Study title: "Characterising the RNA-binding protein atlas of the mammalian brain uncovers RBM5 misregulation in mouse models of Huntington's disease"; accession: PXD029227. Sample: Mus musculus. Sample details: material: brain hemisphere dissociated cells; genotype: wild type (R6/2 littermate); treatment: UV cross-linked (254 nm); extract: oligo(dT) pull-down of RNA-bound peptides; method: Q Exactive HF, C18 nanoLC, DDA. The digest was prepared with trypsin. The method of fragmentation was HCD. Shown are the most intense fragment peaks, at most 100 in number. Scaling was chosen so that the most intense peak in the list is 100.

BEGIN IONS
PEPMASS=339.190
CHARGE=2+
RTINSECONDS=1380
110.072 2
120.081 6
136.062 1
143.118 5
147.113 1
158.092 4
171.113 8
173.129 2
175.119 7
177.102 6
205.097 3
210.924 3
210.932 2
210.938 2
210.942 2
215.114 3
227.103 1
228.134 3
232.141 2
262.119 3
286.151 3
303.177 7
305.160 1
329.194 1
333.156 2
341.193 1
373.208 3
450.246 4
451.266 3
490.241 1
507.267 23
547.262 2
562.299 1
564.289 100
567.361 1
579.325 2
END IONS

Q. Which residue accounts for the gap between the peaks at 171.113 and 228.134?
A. The residue mass of glycine (G) is 57.021, which matches the gap of 57.021.

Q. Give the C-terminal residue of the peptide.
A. Residue: arginine (R).

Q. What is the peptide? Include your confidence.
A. IGGFAGR
P(correct): 99%
Close rivals: none

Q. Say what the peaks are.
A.
ion	m/z
y6	564.289
y5	507.267
b2	171.113
y3	303.177
y1	175.119
immonium F	120.081
int. GF-28	177.102
a2	143.118
y4	450.246
y1-17	158.092
int. GGF	262.119
y3-17	286.151
b3	228.134
int. GF	205.097
y2-17	215.114
y6-17	547.262
y2	232.141
int. GGFA	333.156
y5-17	490.241

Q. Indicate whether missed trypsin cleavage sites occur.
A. Zero missed sites.

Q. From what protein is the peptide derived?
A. Myelin expression factor 2 (Myef2, Q8C854), residues 431 to 437.